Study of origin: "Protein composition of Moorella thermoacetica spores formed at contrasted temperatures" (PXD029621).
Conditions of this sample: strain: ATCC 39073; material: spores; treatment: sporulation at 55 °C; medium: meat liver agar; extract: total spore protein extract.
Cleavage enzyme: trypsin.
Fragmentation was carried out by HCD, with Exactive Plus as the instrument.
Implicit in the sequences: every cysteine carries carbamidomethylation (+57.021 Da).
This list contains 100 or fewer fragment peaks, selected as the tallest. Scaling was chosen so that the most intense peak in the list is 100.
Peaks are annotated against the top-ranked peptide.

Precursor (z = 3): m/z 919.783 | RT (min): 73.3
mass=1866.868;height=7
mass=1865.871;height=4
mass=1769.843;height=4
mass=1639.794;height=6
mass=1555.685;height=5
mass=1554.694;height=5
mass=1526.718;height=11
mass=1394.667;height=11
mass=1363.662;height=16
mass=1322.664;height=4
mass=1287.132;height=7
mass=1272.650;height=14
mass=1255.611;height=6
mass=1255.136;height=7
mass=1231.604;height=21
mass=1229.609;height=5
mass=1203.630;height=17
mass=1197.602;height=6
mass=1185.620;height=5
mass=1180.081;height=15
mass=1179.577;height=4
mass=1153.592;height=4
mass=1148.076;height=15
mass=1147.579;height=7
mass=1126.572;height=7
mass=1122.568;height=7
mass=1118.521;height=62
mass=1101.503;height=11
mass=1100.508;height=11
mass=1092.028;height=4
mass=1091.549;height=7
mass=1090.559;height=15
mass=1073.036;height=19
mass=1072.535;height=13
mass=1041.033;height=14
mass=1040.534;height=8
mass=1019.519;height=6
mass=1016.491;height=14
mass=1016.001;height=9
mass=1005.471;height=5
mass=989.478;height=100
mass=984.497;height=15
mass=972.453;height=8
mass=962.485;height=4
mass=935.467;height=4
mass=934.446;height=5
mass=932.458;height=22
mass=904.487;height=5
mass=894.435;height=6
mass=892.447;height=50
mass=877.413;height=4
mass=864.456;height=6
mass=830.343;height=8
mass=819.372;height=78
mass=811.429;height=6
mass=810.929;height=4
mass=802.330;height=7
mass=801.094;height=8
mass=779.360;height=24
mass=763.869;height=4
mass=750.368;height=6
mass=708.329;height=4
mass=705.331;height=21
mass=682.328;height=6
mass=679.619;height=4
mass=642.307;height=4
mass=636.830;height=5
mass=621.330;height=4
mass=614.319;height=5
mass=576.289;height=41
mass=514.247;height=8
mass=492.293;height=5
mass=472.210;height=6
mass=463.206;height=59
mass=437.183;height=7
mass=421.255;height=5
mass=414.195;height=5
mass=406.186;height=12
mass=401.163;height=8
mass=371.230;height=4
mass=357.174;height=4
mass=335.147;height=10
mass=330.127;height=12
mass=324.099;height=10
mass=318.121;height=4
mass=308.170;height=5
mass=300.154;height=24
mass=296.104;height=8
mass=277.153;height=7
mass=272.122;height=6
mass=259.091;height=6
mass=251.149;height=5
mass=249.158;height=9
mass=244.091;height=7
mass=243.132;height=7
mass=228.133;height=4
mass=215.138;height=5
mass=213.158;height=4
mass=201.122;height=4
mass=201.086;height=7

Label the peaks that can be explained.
{"335.147": "y2 +CR", "406.186": "y3 +A", "463.206": "y4 +G", "576.289": "y5 +I", "705.331": "y6 +E", "819.372": "y7 +N", "932.458": "y8 +I", "989.478": "y9 +G", "1118.521": "y10 +E", "1231.604": "y11 +L", "1394.667": "y12 +Y", "1554.694": "y13 +C", "1865.871": "y16 +PTL", "272.122": "b3 +AAE", "401.163": "b4 +E", "642.307": "b7 +AGI", "779.360": "b8 +H", "892.447": "b9 +I", "1203.630": "b12 +PTL", "1363.662": "b13 +C", "682.328": "b13(2+)", "1526.718": "b14 +Y", "763.869": "b14(2+)", "1639.794": "b15 +L", "318.121": "y2-NH3", "972.453": "y9-NH3", "1100.508": "y10-H2O", "1101.503": "y10-NH3", "1072.535": "b11-H2O", "1185.620": "b12-H2O", "864.456": "a9", "201.086": "internal-AE", "215.138": "internal-TL", "228.133": "internal-IN", "243.132": "internal-LE", "244.091": "internal-NE", "249.158": "internal-YL-CO", "251.149": "internal-IH", "259.091": "internal-EE", "277.153": "internal-YL", "296.104": "internal-CY-CO", "300.154": "internal-LEG", "308.170": "internal-GIH", "324.099": "internal-CY", "330.127": "internal-AEE", "357.174": "internal-INE", "414.195": "internal-EGIN", "421.255": "internal-GIHI", "437.183": "internal-LCY", "1555.685": "y13 13C", "1866.868": "y16 13C"}

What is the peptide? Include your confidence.
AAEEAGIHIPTLCYLEGINEIGACR
Estimated probability: 0.99

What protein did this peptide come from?
NAD(P)-dependent iron-only hydrogenase catalytic subunit (Moth_1717, Q2RHS0), residues 24 to 48; number of other genes with the same peptide: 1.